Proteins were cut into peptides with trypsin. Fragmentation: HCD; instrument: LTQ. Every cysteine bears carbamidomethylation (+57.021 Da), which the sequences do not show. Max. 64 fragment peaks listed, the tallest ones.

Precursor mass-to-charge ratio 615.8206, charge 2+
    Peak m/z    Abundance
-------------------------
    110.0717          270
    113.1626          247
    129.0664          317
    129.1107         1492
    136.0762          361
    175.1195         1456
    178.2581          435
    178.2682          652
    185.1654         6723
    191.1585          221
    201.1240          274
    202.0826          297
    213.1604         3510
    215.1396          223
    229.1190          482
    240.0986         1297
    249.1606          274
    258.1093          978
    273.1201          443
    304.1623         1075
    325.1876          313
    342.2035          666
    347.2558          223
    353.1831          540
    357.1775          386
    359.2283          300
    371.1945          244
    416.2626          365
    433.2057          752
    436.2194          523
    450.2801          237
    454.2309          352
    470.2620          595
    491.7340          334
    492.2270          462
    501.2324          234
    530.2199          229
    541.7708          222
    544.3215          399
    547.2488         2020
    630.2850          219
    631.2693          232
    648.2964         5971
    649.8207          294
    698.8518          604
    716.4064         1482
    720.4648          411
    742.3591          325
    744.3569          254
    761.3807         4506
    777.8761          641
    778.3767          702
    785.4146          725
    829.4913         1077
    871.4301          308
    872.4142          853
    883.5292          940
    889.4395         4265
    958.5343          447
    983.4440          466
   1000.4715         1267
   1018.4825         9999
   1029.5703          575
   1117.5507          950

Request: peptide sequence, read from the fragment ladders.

The neutral mass of the precursor (m/z 615.8206, 2+) is 1229.627 Da.

y ions read from the C-terminal end; the starting point is water plus a proton (19.018):
y1 175.1195: +156.1017 = R
y2 304.1623: +129.0428 = E
y3 433.2057: +129.0434 = E
y4 547.2488: +114.0431 = N
y5 648.2964: +101.0476 = T
y6 761.3807: +113.0843 = L/I
y7 889.4395: +128.0588 = Q
y8 1018.4825: +129.0430 = E
y9 1117.5507: +99.0682 = V
End of the y ladder to MH+: 113.08 = L/I

The b series goes from the N-terminus, and its starting value is a proton (1.007):
b2 213.1604: +212.1531 = a mass that would fit L/I + V
b3 342.2035: +129.0431 = E
b4 470.2620: +128.0585 = Q

The assignment is LVEQLTNEER, and calculation gives its mass as 1229.625 Da. Note that the steps do not separate L from I.

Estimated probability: 0.99
Annotation: {"175.12": "y1", "304.16": "y2", "433.21": "y3", "547.25": "y4", "648.30": "y5", "761.38": "y6", "889.44": "y7", "1018.48": "y8", "1117.55": "y9", "213.16": "b2", "342.20": "b3", "470.26": "b4", "530.22": "y4-NH3", "630.29": "y5-H2O", "631.27": "y5-NH3", "744.36": "y6-NH3", "871.43": "y7-H2O", "872.41": "y7-NH3", "436.22": "y7-H2O^2", "1000.47": "y8-H2O", "501.23": "y8-NH3^2", "185.17": "a2", "201.12": "int(VE-CO)", "215.14": "int(LT)", "229.12": "int(VE)", "240.10": "int(EQ-H2O)", "258.11": "int(EQ)", "353.18": "int(EQL-H2O)", "357.18": "int(VEQ)", "371.19": "int(EQL)"}